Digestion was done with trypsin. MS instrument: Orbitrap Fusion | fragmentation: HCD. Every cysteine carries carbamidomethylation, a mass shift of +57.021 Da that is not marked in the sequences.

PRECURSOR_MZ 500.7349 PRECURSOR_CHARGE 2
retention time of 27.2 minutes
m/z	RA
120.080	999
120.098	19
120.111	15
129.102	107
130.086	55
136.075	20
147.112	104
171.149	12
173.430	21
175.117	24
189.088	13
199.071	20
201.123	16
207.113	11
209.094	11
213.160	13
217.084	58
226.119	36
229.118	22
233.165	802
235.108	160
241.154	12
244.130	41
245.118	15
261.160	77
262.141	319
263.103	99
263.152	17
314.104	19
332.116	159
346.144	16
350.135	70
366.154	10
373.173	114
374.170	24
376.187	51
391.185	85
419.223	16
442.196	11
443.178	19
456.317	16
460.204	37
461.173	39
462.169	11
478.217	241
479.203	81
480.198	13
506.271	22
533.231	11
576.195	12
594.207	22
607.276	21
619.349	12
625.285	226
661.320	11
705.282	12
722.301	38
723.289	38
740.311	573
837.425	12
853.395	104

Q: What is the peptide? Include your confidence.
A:
#1 FIDFSEDK, almost certain, 99%

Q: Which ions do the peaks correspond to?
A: Imm-F = 120.080, y1-H2O = 129.102, y1-NH3 = 130.086, y1 = 147.112, internal SE-CO = 189.088, internal SE-H2O = 199.071, internal ID-CO = 201.123, internal FS-CO = 207.113, internal SE = 217.084, internal ID = 229.118, a2 = 233.165, internal FS = 235.108, y2-H2O = 244.130, b2 = 261.160, y2 = 262.141, internal DF = 263.103, internal DFS = 350.135, y3-H2O = 373.173, b3 = 376.187, y3 = 391.185, y4-H2O = 460.204, y4 = 478.217, y5-H2O = 607.276, y5 = 625.285, y6-H2O = 722.301, y6-NH3 = 723.289, y6 = 740.311, y7 = 853.395

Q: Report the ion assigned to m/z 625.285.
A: Peak m/z 625.285 -> y5: the last 5 residues (FSEDK), charge 1+.

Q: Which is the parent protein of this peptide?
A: Tyrosine--tRNA ligase (tyrS, Q8RH57), residues 113 to 120.

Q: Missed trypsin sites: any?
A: None were missed.